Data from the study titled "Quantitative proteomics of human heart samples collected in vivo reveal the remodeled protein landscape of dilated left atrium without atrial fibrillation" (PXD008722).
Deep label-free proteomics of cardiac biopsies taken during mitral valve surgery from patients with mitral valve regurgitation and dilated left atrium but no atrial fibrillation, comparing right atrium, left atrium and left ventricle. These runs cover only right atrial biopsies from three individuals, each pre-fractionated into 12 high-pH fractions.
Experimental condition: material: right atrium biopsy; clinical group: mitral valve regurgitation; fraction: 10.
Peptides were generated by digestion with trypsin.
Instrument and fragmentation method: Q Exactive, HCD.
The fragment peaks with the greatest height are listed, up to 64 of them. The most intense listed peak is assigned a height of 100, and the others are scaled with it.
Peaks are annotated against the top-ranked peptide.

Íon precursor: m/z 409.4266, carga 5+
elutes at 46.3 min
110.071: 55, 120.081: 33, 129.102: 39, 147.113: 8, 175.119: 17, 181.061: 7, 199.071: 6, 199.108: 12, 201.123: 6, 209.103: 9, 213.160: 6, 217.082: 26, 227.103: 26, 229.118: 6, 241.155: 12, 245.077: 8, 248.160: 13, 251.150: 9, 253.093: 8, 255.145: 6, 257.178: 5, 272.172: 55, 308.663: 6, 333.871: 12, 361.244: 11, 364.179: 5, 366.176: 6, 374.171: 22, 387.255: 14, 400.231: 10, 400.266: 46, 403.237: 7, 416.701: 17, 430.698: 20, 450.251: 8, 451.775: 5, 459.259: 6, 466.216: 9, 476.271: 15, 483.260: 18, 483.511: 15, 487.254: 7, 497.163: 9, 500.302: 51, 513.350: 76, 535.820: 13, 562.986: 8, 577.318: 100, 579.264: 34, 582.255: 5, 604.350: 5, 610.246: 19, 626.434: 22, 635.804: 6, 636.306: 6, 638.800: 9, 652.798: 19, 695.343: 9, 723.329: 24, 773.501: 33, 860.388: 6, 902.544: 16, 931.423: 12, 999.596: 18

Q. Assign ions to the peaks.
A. [(110.071, "Imm-H"), (120.081, "Imm-F"), (175.119, "y1"), (199.108, "int. PE-CO"), (201.123, "a2"), (209.103, "int. HA"), (217.082, "int. N(+0.98)E-CO"), (227.103, "int. PE"), (229.118, "b2"), (245.077, "int. N(+0.98)E"), (251.150, "int. HL"), (253.093, "int. DH"), (255.145, "y2-NH3"), (257.178, "y4++"), (272.172, "y2"), (333.871, "y8+++"), (366.176, "int. DHL"), (374.171, "int. PEF"), (387.255, "y6++"), (400.266, "y3"), (403.237, "y10+++"), (451.775, "y7++"), (487.254, "int. PEFI"), (497.163, "int. N(+0.98)EDH"), (500.302, "y8++"), (513.350, "y4"), (535.820, "y9++"), (582.255, "a5"), (604.350, "y10++"), (610.246, "b5"), (626.434, "y5"), (635.804, "b11++"), (636.306, "b11++ isotope"), (723.329, "b6"), (773.501, "y6"), (902.544, "y7"), (999.596, "y8")]

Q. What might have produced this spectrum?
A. LN(+0.98)EDHLLHAPEFIIKPR (confidence 98%)

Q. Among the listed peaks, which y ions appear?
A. y1, y2, y3, y4, y5, y6, y7, y8, y9 and y10.